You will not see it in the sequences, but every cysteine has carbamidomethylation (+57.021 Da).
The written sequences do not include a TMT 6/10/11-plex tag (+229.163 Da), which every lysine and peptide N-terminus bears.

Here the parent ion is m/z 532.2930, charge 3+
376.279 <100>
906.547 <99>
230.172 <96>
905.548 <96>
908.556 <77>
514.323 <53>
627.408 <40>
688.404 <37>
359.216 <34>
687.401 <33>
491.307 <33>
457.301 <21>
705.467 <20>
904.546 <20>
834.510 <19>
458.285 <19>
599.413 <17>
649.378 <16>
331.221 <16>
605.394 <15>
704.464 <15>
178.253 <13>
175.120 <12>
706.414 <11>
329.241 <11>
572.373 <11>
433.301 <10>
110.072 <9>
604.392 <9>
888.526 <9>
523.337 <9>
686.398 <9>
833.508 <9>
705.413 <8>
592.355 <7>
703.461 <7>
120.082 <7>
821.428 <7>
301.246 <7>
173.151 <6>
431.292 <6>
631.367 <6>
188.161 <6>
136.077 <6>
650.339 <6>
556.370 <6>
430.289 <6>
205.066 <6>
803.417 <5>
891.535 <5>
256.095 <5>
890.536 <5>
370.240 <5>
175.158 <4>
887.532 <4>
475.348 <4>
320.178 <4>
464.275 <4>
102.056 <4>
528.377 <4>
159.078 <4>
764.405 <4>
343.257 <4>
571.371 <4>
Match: VQGLM(+15.99)GDGTDK
Probability: 99%
Lower-ranked matches: none found
Mods: oxidation on M5
Formula: C61[13C]8H117N15[15N]2O23S
Calculated monoisotopic mass: 1593.8438 Da
Cleavages seen: 10 of 10
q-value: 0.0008
Measured neutral mass: 1593.857 Da
Residues the ladder does not order: none
Assigned peaks: 230.172 tag ion, 301.246 a1, 329.241 b1, 376.279 y1, 457.301 b2, 491.307 y2, 514.323 b3, 592.355 y3, 599.413 a4, 627.408 b4, 631.367 y4-H2O, 649.378 y4, 764.405 y5, 803.417 y6-H2O, 821.428 y6

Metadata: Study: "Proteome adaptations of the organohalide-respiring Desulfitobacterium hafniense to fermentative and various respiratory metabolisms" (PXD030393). The sample under study is from Desulfitobacterium hafniense DCB-2. Sample details: strain: DCB-2; material: cells; extract: OFF-Gel peptide fraction; fraction: 01. The peptides come from proteins digested with trypsin. Note that the data were acquired on Orbitrap Fusion Lumos with HCD fragmentation.